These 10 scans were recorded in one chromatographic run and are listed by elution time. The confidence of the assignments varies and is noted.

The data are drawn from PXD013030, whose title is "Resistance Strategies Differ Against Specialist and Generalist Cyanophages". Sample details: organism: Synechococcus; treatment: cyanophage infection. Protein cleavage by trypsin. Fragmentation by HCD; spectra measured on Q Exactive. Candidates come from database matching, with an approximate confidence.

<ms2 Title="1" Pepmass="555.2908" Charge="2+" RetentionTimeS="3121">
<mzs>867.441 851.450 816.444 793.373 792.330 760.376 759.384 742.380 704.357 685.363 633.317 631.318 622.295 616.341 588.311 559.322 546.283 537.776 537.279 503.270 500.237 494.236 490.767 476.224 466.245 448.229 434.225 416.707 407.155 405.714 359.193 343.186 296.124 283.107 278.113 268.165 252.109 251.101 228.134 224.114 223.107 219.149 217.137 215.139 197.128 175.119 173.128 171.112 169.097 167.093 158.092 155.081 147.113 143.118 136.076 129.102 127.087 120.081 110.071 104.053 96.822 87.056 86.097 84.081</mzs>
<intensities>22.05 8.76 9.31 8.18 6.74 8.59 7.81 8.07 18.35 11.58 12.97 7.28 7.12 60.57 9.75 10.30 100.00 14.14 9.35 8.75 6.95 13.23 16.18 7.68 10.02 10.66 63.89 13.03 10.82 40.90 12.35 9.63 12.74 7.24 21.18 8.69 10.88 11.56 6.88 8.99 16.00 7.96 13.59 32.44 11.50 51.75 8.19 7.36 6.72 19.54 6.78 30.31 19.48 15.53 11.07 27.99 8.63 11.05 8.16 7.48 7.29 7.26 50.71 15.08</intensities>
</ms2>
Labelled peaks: -
Proposed peptide: not identified

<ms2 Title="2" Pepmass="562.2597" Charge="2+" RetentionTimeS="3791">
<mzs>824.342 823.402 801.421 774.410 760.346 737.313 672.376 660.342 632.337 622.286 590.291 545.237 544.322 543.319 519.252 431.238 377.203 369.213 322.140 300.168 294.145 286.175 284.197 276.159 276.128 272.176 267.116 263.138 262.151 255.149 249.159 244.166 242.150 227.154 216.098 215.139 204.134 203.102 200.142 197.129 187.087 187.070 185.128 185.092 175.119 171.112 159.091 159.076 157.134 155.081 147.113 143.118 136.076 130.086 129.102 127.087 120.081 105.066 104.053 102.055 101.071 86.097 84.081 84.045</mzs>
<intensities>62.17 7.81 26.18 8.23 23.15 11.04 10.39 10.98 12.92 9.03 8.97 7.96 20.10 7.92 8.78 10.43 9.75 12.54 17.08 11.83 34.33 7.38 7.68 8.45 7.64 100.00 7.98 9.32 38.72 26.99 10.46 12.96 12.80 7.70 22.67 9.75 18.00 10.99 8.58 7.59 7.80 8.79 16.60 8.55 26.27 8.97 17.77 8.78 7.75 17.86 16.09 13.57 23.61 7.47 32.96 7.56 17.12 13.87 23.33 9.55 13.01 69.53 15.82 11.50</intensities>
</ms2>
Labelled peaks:
147.113  y1
622.286  y6
737.313  y7
824.342  y8
300.168  b2
129.102  y1-H2O
130.086  y1-NH3
760.346  y8-CH4SO
272.176  a2
84.045  imm. E-H2O
84.081  imm. K-NH3
86.097  imm. L/I
102.055  imm. E
104.053  imm. M
159.091  imm. W
Proposed peptide: WISN(deam)GAEM(ox)AK, probability 55%

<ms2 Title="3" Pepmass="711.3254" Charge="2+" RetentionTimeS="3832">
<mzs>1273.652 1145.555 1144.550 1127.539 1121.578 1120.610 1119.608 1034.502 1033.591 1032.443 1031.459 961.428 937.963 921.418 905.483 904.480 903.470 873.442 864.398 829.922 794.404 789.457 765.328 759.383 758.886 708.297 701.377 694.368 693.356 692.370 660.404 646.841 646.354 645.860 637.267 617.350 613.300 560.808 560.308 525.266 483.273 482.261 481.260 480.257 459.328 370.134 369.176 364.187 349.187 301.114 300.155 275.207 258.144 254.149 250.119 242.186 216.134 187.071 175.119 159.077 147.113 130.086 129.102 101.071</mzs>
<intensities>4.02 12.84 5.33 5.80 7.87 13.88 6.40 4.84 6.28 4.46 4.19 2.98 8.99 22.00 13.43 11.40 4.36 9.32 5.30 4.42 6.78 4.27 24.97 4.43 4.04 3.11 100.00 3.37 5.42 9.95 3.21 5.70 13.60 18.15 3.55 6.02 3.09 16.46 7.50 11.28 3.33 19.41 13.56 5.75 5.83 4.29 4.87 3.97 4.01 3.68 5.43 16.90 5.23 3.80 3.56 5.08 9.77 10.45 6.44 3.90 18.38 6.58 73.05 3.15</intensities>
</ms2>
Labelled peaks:
175.119  y1
637.267  y5
765.328  y7
864.398  y8
921.418  y9
1034.502  y10
301.114  b3
370.134  b4-H2O
101.071  imm. Q
Proposed peptide: DGQSLGVGAGQM(diox)NR, probability 40%

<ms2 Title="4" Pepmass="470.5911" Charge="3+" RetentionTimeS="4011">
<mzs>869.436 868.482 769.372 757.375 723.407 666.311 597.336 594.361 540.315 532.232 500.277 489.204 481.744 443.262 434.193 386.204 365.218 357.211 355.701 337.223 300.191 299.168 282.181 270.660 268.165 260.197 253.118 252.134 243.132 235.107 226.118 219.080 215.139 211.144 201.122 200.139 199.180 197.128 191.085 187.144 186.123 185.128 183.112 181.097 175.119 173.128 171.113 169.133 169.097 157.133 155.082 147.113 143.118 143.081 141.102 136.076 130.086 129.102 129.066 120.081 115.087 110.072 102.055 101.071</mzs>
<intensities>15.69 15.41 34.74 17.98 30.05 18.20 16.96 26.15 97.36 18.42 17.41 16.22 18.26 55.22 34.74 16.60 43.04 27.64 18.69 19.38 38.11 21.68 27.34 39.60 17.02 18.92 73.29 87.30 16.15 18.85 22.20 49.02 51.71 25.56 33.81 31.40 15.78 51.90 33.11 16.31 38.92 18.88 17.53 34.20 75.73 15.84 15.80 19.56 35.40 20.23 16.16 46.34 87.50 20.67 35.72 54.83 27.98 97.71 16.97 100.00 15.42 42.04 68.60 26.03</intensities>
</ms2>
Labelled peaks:
147.113  y1
443.262  y4
540.315  y5
270.660  y5²⁺
869.436  y8
243.132  b2
129.102  y1-H2O
130.086  y1-NH3
200.139  y2-H2O
201.122  y2-NH3
594.361  b5-H2O
723.407  b6-H2O
102.055  a1
215.139  a2
386.204  int(K(cam)AE)
101.071  imm. Q
Proposed peptide: EILK(cam)AEEPPQAK, probability 30%; (cam)-EILKAEEPPQAK, probability 10%
The site of the modification is ambiguous.

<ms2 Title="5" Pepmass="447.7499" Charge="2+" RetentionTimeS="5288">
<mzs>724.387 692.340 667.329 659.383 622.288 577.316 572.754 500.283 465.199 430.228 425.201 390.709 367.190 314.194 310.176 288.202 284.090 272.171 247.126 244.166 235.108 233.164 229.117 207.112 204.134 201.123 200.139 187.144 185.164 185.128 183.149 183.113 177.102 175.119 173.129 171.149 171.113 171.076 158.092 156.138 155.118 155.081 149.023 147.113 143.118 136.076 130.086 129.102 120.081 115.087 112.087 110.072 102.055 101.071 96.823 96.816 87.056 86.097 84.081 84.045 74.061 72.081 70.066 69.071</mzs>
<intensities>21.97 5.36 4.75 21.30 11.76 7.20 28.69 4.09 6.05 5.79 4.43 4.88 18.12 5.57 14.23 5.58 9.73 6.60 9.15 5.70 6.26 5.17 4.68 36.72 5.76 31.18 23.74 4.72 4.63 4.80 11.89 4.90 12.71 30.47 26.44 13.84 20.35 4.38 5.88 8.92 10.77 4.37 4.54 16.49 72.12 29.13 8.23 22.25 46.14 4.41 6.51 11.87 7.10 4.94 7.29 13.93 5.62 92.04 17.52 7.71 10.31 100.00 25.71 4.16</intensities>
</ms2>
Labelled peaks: -
Proposed peptide: no confident match

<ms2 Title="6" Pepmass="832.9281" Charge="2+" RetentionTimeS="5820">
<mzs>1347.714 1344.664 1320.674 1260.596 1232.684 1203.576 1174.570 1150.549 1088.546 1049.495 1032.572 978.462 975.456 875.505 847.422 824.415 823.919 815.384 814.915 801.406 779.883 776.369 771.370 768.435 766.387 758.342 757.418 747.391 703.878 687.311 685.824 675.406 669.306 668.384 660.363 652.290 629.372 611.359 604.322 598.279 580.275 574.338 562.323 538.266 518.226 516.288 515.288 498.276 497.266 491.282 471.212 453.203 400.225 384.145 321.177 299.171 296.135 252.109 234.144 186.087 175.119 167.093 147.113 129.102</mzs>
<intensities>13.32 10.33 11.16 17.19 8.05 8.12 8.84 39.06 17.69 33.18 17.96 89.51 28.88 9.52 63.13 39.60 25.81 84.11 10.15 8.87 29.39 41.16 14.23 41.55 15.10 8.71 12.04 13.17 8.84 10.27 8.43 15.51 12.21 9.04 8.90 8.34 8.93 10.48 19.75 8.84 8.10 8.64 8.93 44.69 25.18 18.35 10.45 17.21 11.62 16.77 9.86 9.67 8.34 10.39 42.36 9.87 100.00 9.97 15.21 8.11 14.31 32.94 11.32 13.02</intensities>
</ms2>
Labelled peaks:
147.113  y1
234.144  y2
321.177  y3
491.282  y5
562.323  y6
675.406  y7
1032.572  y10
1232.684  y12
660.363  y13²⁺
703.878  y14²⁺
747.391  y15²⁺
1174.570  b12
1344.664  b14
129.102  y1-H2O
823.919  precursor-H2O²⁺
824.415  precursor-NH3²⁺
Proposed peptide: GNSSSSLK(cam)GDLAGISSK, probability 50%; GNSSSSLKGD(cam)LAGISSK, probability 20%
The site of the modification is ambiguous.

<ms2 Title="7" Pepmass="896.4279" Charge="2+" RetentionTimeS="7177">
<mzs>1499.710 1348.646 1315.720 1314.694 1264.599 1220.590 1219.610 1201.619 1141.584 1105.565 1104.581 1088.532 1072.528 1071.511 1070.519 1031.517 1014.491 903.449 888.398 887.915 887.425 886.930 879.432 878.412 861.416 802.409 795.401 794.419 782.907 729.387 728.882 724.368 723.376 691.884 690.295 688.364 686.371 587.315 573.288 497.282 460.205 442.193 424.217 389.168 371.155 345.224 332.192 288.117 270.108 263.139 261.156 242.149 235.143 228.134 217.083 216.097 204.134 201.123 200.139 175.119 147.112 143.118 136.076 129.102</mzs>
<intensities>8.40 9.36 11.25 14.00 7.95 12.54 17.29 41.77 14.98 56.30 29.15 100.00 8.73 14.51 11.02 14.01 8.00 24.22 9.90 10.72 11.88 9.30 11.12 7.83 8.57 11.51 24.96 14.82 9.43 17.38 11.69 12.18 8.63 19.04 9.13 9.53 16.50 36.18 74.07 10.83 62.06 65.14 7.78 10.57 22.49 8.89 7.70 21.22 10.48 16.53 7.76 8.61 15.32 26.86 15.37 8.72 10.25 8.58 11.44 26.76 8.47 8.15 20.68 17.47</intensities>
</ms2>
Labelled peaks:
175.119  y1
345.224  y3
724.368  y6
795.401  y7
1105.565  y10
1219.610  y11
1348.646  y12
228.134  b2
1088.532  y10-NH3
200.139  a2
887.425  precursor-H2O²⁺
887.915  precursor-NH3²⁺
270.108  int(ASQ(deam)-H2O)
288.117  int(ASQ(deam))
136.076  imm. Y
Proposed peptide: LNTDENPNVASQ(deam)YGIR, probability 65%; LNTDENPN(deam)VASQYGIR, probability 25%
The site of the modification is ambiguous.

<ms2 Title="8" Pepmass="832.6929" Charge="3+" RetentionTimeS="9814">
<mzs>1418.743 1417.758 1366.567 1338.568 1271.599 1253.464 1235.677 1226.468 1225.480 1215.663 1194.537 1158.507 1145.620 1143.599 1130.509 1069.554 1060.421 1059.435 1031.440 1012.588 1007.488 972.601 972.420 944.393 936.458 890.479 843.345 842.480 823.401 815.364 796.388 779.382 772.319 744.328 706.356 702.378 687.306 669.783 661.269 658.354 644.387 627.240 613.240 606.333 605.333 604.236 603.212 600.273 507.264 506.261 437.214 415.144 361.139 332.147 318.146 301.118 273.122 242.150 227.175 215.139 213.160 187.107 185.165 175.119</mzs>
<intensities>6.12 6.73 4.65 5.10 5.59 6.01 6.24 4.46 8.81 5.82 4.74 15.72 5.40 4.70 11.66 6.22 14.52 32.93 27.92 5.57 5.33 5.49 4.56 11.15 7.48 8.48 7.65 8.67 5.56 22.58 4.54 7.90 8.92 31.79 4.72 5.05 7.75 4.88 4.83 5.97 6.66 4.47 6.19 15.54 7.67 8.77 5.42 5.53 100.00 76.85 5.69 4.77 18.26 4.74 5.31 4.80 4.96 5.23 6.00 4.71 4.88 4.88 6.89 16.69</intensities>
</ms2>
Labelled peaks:
175.119  y1
437.214  y3
600.273  y4
687.306  y5
744.328  y6
815.364  y7
944.393  y8
1059.435  y9
1158.507  y10
1271.599  y11
1225.480  b11
613.240  b11²⁺
1338.568  b12
669.783  b12²⁺
273.122  y2-NH3
604.236  b11-H2O²⁺
661.269  b12-NH3²⁺
332.147  int(ETT)
Proposed peptide: KM(ox)ETTQGDC(cam)SALVS(fo)EAGSYFDR, probability 40%

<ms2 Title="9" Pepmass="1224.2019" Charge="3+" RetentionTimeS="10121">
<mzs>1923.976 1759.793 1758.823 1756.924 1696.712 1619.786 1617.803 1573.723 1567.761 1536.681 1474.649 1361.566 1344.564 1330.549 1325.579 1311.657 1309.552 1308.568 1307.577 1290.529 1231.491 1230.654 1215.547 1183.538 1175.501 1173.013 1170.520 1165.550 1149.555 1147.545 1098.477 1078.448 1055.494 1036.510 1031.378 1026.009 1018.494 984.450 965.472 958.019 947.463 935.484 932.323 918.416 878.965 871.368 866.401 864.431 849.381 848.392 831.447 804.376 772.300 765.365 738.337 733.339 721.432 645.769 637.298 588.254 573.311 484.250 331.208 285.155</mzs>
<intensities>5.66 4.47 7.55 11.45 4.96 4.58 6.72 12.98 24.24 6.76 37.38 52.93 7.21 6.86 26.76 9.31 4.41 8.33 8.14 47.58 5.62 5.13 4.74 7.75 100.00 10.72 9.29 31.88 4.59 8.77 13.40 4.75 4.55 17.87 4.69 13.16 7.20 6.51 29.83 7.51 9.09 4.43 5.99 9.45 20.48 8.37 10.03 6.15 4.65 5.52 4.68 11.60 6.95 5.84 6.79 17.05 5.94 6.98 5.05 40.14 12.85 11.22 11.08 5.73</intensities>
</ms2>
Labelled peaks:
331.208  y3
573.311  y6
733.339  y7
804.376  y8
918.416  y9
1078.448  y10
1175.501  y11
588.254  y11²⁺
1290.529  y12
645.769  y12²⁺
1361.566  y13
1474.649  y14
1573.723  y15
1173.013  y23²⁺
637.298  b6
738.337  b7
866.401  b8
965.472  b9
1036.510  b10
1165.550  b11
1325.579  b12
1536.681  b14
1696.712  b15
848.392  b8-H2O
849.381  b8-NH3
947.463  b9-H2O
1018.494  b10-H2O
1147.545  b11-H2O
1307.577  b12-H2O
285.155  int(GQV)
Proposed peptide: TPFGSFTQVAEC(cam)PNC(cam)GGTGQVIADPC(cam)NAC(cam)GGQGVR with an M+1 precursor, probability 99%
Theoretical neutral mass: 3668.5865 Da
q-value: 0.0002

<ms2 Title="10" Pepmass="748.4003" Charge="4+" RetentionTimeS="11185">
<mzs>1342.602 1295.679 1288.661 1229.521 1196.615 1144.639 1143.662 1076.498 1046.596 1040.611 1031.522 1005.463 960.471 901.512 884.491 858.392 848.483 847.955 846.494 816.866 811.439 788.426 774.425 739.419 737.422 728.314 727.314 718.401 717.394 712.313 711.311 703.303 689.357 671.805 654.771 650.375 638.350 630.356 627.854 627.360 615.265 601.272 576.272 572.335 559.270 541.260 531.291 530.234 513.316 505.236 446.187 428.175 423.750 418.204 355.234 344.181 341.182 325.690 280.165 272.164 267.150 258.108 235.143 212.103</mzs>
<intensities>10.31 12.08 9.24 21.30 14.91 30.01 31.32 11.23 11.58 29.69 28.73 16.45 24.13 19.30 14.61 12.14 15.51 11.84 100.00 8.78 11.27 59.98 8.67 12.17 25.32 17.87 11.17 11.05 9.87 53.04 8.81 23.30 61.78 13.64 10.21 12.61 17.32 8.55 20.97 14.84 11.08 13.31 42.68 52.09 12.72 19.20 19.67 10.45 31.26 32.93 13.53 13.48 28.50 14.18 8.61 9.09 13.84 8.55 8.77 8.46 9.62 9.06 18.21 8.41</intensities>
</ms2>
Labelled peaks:
513.316  y4
650.375  y5
325.690  y5²⁺
846.494  y7
423.750  y7²⁺
1143.662  y10
572.335  y10²⁺
774.425  y13²⁺
847.955  y14²⁺
446.187  b4
559.270  b5
1196.615  b11
1295.679  b12
627.360  y11-H2O²⁺
627.854  y11-NH3²⁺
428.175  b4-H2O
541.260  b5-H2O
341.182  int(PDK)
638.350  int(PDKPSI)
Proposed peptide: SEQTLPDKPSIVFFEQPSIPVHPLQR with an M+1 precursor, probability 90%
Theoretical neutral mass: 2988.5709 Da
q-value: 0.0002